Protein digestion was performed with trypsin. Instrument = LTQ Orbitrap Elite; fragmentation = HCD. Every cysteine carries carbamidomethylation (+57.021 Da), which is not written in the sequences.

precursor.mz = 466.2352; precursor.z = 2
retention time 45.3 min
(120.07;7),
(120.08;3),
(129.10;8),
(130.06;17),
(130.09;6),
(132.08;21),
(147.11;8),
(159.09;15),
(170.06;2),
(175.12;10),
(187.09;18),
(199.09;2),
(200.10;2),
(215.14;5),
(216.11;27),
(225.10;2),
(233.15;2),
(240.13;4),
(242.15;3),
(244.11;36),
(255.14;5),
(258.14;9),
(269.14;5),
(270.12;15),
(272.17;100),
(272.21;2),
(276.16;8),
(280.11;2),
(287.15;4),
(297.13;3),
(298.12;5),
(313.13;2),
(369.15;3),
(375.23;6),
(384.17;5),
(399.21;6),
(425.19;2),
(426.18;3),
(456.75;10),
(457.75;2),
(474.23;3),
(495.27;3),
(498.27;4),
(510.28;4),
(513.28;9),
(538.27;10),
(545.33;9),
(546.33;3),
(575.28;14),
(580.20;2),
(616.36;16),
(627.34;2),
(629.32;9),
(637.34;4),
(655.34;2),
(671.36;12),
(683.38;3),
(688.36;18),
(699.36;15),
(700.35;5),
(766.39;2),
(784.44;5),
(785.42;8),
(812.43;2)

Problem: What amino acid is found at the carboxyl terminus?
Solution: Arginine, written R.

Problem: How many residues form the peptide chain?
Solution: 8 amino acid residues.

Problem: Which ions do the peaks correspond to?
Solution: y1 (175.12), y2 (272.17), y4 (474.23), y5 (575.28), y6 (688.36), b2 (244.11), y2-NH3 (255.14), a2 (216.11), int(LT) (215.14), imm(W) (159.09)

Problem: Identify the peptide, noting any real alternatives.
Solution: GWLTSDPR
Confidence in the match: 0.98
Runners-up: none close

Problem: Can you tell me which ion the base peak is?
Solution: The signal at m/z 272.17 corresponds to y2, namely the last 2 residues (PR), charge 1+.

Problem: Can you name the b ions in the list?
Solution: b2.

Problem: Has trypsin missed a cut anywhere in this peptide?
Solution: Missed cleavages: none.

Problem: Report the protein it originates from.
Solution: Fibrinogen beta chain (FGB, P02675), residues 414 to 421.